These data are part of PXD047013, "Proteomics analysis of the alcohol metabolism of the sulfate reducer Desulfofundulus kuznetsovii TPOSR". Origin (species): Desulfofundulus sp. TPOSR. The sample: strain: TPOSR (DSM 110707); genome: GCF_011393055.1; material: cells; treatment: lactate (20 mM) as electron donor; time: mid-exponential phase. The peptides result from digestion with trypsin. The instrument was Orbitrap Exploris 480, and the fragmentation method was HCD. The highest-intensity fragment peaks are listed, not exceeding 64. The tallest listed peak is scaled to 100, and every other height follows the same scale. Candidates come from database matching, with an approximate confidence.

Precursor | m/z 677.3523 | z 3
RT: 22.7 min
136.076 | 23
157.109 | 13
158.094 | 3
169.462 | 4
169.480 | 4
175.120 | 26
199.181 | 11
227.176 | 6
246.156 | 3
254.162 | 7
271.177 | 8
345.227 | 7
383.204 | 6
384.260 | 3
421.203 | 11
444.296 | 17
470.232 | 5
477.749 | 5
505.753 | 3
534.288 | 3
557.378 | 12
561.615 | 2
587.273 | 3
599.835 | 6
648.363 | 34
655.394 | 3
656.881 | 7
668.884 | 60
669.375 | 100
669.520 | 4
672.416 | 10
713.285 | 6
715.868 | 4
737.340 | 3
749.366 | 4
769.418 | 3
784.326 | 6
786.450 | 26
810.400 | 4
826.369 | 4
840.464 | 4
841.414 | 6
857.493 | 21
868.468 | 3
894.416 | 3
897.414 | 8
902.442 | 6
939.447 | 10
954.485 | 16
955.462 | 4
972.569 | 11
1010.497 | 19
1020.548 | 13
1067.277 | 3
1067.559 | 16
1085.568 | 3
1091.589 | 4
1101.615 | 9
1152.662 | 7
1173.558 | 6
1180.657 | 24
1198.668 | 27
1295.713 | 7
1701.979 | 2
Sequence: ILSSHSGQEAYANDIVVAR
Est. probability: 99%
Precursor mass error: +6.0 ppm; Bonds covered: 12 of 18; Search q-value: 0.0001
Assigned peaks:
175.120,y1
246.156,y2
345.227,y3
444.296,y4
557.378,y5
672.416,y6
786.450,y7
857.493,y8
1020.548,y9
1091.589,y10
902.442,y17++
227.176,b2
810.400,b8
939.447,b9
470.232,b9++
1010.497,b10
505.753,b10++
1173.558,b11
587.273,b11++
737.340,b14++
157.109,y1-H2O
158.094,y1-NH3
769.418,y7-NH3
840.464,y8-NH3
199.181,a2
136.076,imm. Y